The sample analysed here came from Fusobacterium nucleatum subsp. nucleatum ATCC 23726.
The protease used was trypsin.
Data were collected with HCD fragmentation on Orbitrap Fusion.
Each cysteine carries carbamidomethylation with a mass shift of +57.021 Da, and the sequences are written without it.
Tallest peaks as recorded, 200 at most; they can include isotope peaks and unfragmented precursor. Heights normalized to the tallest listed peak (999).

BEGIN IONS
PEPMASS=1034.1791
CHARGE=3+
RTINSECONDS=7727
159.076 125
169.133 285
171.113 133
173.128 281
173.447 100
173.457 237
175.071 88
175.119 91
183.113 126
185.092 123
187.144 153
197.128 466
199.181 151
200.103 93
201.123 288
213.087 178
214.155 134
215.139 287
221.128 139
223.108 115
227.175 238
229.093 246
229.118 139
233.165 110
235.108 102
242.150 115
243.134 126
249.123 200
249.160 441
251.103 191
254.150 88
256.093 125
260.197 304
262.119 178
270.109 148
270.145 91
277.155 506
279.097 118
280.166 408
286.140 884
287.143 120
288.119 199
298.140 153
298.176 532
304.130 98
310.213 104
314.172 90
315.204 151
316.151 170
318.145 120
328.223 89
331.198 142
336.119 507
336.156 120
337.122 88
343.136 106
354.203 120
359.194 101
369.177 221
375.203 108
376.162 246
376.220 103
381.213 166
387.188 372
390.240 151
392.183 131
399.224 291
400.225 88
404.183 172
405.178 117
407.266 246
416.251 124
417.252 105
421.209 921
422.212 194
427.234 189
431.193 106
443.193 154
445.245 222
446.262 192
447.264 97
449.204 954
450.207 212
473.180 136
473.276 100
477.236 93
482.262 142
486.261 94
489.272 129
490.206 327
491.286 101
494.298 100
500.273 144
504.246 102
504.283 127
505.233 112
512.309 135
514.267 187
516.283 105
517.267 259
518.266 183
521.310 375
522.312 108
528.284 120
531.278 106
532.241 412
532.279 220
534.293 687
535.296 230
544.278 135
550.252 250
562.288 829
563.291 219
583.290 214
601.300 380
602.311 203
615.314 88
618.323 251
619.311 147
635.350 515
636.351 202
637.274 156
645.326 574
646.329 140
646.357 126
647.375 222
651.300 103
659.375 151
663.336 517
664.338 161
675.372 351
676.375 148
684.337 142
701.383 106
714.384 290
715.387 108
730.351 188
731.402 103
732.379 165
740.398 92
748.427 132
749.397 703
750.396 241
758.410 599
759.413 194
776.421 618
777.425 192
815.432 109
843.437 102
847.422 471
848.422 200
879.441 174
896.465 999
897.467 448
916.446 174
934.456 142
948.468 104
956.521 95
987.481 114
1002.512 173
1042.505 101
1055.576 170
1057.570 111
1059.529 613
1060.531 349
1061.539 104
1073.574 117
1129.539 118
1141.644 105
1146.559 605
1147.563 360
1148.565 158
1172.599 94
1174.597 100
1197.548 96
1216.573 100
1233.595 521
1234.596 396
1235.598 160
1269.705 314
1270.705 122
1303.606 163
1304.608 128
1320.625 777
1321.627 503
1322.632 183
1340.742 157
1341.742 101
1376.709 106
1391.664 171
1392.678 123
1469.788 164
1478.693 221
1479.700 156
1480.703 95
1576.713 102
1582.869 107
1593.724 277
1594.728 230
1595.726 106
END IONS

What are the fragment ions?
y2 +IK 260.197; y3 +F 407.266; y4 +N 521.310; y5 +N 635.350; y6 +N 749.397; y6^2+ 375.203; y7 +F 896.465; y8 +Y 1059.529; y9 +S 1146.559; y10 +S 1233.595; y11 +S 1320.625; y12 +A 1391.664; y13 +S 1478.693; y14 +D 1593.724; b2 +LG 171.113; b3 +D 286.140; b4 +Y 449.204; b5 +I 562.288; b6 +L 675.372; b7 +T 776.421; y3-17 390.240; y4-17 504.283; y5-17 618.323; y7-17 879.441; y8-17 1042.505; y9-17 1129.539; y10-17 1216.573; y11-17 1303.606; b4-18 431.193; b5-18 544.278; b7-18 758.410; b10-18 1055.576; b13-18 1376.709; a4 421.209; a5 534.293; a6 647.375; a7 748.427; TPV-18 internal 280.166; SID-18 internal 298.140; TPV internal 298.176; ILT-18 internal 310.213; SID internal 316.151; TFS-18 internal 318.145; ILT internal 328.223; GDY internal 336.119; TFS internal 336.156; NNN internal 343.136; FNN internal 376.162; IDSA internal 387.188; DYI internal 392.183; TPVT internal 399.224; PVTF internal 445.245; FNNN internal 490.206; YILT internal 491.286; PVTFS internal 532.279; PVTFSS internal 619.311; b3 isotope 287.143; GDY internal isotope 337.122; TPVT internal isotope 400.225; a4 isotope 422.212; b4 isotope 450.207; y4 isotope 522.312; a5 isotope 535.296; b5 isotope 563.291; y5 isotope 636.351; b6 isotope 676.375; y6 isotope 750.396; b7-18 isotope 759.413; b7 isotope 777.425; y7 isotope 897.467; y8 isotope 1060.531; y8 2nd isotope 1061.539; y9 isotope 1147.563; y9 2nd isotope 1148.565; y10 isotope 1234.596; y10 2nd isotope 1235.598; y11-17 isotope 1304.608; y11 isotope 1321.627; y11 2nd isotope 1322.632; y12 isotope 1392.678; y13 isotope 1479.700; y13 2nd isotope 1480.703; y14 isotope 1594.728; y14 2nd isotope 1595.726

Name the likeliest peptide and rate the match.
LGDYILTPVTFSSIDSASSSYFNNNFIK (0.99)

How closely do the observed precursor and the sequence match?
The theoretical m/z is 1034.1765, which gives an error of +2.5 ppm.

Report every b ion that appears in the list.
b2, b3, b4, b5, b6 and b7.

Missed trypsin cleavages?
Zero.